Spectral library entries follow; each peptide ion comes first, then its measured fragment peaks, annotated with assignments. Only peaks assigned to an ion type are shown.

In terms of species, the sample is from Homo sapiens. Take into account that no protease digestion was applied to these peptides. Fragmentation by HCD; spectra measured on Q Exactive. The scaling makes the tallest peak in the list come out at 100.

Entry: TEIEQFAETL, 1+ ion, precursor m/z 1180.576
86.097 36 immonium L/I
120.081 24 immonium F
231.097 79 b2
344.181 74 b3
347.170 21 internal-QFA
348.153 26 internal-FAE
371.193 67 internal-IEQ
387.165 35 internal-EQF-H2O
405.178 26 internal-EQF
449.204 29 internal-FAET
473.226 69 b4
476.215 45 internal-EQFA
562.287 28 y5-H2O
583.273 39 b5-H2O
601.284 76 b5
690.346 30 y6-H2O
691.332 20 y6-NH3
708.357 30 y6
720.353 19 a6
730.340 45 b6-H2O
731.323 21 b6-NH3
748.351 100 b6
801.375 58 b7-H2O
802.369 30 b7-NH3
819.386 83 b7
820.379 20 y7-NH3
930.421 36 b8-H2O
948.431 51 b8
1031.469 23 b9-H2O
1049.479 24 b9
1162.570 24 precursor-H2O
ID confidence: confident, 99%